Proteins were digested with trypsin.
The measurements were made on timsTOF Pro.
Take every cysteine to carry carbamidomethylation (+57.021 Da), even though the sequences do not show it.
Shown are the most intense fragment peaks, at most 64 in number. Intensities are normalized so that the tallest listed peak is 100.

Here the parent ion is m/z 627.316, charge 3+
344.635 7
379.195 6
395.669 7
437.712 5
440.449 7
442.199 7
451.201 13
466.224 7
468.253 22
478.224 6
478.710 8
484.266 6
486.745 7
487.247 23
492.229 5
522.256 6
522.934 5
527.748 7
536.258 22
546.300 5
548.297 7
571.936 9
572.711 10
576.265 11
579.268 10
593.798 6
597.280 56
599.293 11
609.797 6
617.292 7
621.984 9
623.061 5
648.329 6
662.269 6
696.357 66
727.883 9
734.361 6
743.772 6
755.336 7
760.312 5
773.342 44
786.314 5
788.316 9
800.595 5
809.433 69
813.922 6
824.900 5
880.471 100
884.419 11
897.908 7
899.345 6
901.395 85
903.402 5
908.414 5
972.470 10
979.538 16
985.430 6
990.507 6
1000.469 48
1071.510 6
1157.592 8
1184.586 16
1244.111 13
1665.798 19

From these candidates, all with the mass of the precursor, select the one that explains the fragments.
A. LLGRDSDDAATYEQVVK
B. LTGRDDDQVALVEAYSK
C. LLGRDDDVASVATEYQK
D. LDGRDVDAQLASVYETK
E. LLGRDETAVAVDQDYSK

LTGRDDDQVALVEAYSK, option B. A count of matched b and y ions gives 1 for A, 14 for B, 1 for C, 0 for D and 0 for E.

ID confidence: near certain
What each peak is:
y8	880.47
b8	901.40
y7	809.43
y6	696.36
y5	597.28
b9	1000.47
b7	773.34
y4	468.25
b10^2	536.26
y15	1665.80
b11	1184.59
y9	979.54
b8^2	451.20
y5-18	579.27
a9	972.47
b10-17^2	527.75
b8-18^2	442.20
b7-18	755.34
y3-18	379.20
b10	1071.51
b9-17^2	492.23
y15-17^2	824.90